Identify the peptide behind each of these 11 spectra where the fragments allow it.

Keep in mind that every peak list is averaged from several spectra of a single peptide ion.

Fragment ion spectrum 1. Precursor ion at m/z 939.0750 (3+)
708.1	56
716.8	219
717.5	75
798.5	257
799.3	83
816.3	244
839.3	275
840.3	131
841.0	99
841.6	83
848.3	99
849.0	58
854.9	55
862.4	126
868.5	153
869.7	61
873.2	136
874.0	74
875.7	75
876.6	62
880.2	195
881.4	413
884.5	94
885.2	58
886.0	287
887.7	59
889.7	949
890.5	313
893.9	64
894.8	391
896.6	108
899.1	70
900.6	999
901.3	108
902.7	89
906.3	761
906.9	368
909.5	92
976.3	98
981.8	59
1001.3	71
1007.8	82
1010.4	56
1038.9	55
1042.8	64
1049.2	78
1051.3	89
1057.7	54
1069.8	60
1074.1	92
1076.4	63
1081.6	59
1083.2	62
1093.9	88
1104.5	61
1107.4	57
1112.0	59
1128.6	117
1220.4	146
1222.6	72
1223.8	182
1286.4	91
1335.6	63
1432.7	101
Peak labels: 884.5 y7; 1222.6 y10 +NSH; 1335.6 y11 +I; 1432.7 y12 +P; 716.8 y12++; 798.5 y13++ +Y; 1093.9 y18++; 1223.8 y20++ +ME; 816.3 y20+++; 880.2 b7; 1107.4 b9 +NL; 1220.4 b10 +I; 976.3 b8-H2O; 849.0 b15-H3PO4++; 1104.5 b19-H3PO4++; 1286.4 b22-H3PO4++; 906.3 prec-H3PO4+++
Possible peptides:
1) DSS(ph)MEHLNLIYPINSHMENTFDK	50%
2) DS(ph)SMEHLNLIYPINSHMENTFDK	50%
Same sequence; the site is what is uncertain.

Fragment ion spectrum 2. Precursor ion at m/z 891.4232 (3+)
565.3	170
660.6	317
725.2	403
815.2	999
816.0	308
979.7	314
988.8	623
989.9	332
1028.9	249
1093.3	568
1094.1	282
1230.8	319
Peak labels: 565.3 y5; 725.2 y12++; 1230.8 y20++; 988.8 y17-H3PO4++; 660.6 y11++ or b16+++; 1028.9 y17-H2O++ or y17-NH3++
Possible peptides:
1) IVEKEES(ph)VTEEIVRQEESTTEK	50%
2) IVEKEESVT(ph)EEIVRQEESTTEK	25%
3) IVEKEESVTEEIVRQEES(ph)TTEK	5%
Same sequence; the site is what is uncertain.

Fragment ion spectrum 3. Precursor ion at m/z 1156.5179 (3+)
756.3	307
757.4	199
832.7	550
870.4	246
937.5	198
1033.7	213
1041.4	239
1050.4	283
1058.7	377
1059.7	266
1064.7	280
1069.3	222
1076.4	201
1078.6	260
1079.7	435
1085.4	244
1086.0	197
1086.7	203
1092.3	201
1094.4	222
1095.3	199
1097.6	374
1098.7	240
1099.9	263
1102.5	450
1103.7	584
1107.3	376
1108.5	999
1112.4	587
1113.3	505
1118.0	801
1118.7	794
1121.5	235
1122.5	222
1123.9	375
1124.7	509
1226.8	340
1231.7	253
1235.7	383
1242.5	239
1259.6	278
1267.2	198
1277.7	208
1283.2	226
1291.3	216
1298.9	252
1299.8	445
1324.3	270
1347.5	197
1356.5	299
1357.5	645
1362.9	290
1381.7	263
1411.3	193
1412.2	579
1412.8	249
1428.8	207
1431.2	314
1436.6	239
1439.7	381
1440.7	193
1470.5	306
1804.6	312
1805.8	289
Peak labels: no assignments
Possible peptides: none found

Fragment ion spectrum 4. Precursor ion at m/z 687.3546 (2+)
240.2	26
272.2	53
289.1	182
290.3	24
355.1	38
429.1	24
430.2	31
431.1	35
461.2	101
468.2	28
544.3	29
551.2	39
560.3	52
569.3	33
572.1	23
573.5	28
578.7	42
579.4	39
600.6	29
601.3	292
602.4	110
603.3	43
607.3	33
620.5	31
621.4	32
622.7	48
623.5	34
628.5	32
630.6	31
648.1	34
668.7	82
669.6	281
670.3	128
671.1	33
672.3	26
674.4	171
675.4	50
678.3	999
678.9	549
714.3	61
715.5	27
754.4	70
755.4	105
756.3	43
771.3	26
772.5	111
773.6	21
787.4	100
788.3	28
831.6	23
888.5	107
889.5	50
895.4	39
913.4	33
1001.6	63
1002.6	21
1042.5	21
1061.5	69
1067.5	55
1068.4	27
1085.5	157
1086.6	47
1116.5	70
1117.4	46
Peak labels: 289.1 y2 +NR; 461.2 y4 +GD; 560.3 y5 +V; 674.4 y6 +N; 787.4 y7 +I; 888.5 y8 +T; 1001.6 y9 +L; 1116.5 y10 +D; 1085.5 b10; 272.2 y2-NH3; 240.2 b2-H2O; 355.1 b3-H2O; 468.2 b4-H2O; 569.3 b5-H2O; 1067.5 b10-H2O; 678.3 prec-H2O++; 675.4 y6 M+1; 788.3 y7 M+1; 889.5 y8 M+1; 1002.6 y9 M+1; 1068.4 b10-H2O M+1; 1086.6 b10 M+1; 1117.4 y10 M+1
Possible peptides:
1) EKDLTINVGDNR	99%
Elemental formula: C56H96N18O22
Explained intensity: 47%

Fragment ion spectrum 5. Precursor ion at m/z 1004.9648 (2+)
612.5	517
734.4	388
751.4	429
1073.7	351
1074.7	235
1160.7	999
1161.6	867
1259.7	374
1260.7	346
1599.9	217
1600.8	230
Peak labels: 612.5 y6; 1073.7 y11; 1160.7 y12 +S; 1259.7 y13 +V; 1599.9 y16 +PNE; 751.4 b8-H3PO4; 1074.7 y11 M+1; 1161.6 y12 M+1; 1260.7 y13 M+1; 1600.8 y16 M+1
Possible peptides:
1) NGAS(ph)PNEVSSDGTTPLAIAK	90%
Elemental formula: C80H134N23O35P
Explained intensity: 92%

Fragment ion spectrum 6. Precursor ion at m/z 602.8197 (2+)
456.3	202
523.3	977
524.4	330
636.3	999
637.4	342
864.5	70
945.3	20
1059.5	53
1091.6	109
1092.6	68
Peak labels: 523.3 y4; 636.3 y5 +L; 1091.6 y9; 456.3 b4; 524.4 y4 M+1; 637.4 y5 M+1; 1092.6 y9 M+1
Possible peptides:
1) INNNILDFNK	90%
Elemental formula: C53H85N15O17
Explained intensity: 95%

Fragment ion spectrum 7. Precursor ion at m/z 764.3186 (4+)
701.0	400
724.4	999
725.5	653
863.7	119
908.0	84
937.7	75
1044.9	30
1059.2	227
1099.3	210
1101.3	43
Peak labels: 701.0 b17+++; 863.7 b21+++; 724.4 y5-NH3; 1059.2 b18-H3PO4++
Possible peptides:
1) KKLEMEEMDDS(ph)PEKDTNNVNC(cam)YER	50%
2) KKLEMEEMDDSPEKDT(ph)NNVNC(cam)YER	5%
Same sequence; the site is what is uncertain.

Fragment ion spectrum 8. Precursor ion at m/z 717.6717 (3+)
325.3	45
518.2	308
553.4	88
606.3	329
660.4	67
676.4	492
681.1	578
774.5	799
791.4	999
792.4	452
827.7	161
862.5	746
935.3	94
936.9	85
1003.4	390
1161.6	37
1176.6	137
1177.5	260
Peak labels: 518.2 y4; 676.4 y6 +AS; 791.4 y7 +D; 862.5 y8 +A; 1161.6 y11 +DAL; 553.4 b9++; 1176.6 b10 +A; 681.1 b12++ +LA; 1003.4 b18++; 936.9 b17-H2O++; 827.7 y15-H2O++ or b7; 792.4 y7 M+1
Possible peptides:
1) KLAS(ph)FSLYDALADASEQNK	45%
2) KLASFS(ph)LYDALADASEQNK	30%
3) KLASFSLY(ph)DALADASEQNK	25%
Same sequence; the site is what is uncertain.

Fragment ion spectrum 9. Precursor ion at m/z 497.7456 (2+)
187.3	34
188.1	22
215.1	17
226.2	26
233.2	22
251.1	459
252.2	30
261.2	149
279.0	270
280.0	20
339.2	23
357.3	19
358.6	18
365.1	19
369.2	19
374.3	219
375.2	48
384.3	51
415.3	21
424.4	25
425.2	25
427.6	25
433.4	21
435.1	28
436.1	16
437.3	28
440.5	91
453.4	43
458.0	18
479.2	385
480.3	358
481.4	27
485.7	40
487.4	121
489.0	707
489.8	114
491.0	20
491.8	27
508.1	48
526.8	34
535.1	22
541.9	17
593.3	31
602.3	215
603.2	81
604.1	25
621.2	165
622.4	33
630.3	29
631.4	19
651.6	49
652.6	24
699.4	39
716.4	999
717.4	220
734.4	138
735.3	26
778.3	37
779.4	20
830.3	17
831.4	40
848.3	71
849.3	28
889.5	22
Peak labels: 261.2 y2 +NK; 374.3 y3 +L; 487.4 y4 +I; 602.3 y5 +D; 716.4 y6 +N; 440.5 y7++ +Y; 279.0 b2 +DY; 508.1 b4 +ND; 621.2 b5 +I; 734.4 b6 +L; 848.3 b7 +N; 699.4 y6-NH3; 831.4 b7-NH3; 251.1 a2; 489.0 prec-H2O++; 622.4 b5 M+1; 717.4 y6 M+1; 735.3 b6 M+1; 849.3 b7 M+1
Possible peptides:
1) DYNDILNK	99%
Elemental formula: C43H67N11O16
Explained intensity: 67%

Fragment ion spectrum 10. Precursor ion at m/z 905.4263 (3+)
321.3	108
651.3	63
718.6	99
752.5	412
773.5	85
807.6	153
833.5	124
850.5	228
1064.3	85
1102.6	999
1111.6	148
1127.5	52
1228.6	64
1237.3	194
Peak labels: 1102.6 y9; 1111.6 b9; 752.5 b7-H3PO4; 833.5 b7-NH3; 1127.5 b10-H3PO4; 850.5 b7 or b14++
Possible peptides:
1) NKLDS(ph)IVNFNC(cam)NLSENLEHVFK	55%

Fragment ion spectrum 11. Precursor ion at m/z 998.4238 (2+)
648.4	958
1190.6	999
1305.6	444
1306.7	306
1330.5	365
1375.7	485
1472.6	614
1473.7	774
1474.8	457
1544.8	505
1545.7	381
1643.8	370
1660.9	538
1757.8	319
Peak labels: 648.4 y6; 1190.6 y11; 1305.6 y12 +D; 1472.6 y13 +S(ph); 1757.8 y16 +DAV; 1473.7 y14-H3PO4; 1544.8 y15-H3PO4; 1330.5 b12-H2O; 1306.7 y12 M+1; 1474.8 y14-H3PO4 M+1; 1545.7 y15-H3PO4 M+1
Possible peptides:
1) THDAVS(ph)DNNNSINSSVNK	65%
2) THDAVSDNNNS(ph)INSSVNK	10%
3) T(ph)HDAVSDNNNSINSSVNK	5%
Same sequence; the site is what is uncertain.

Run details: Sample source (organism): Plasmodium falciparum. These are CID spectra. Fragment tolerance: 0.5 m/z.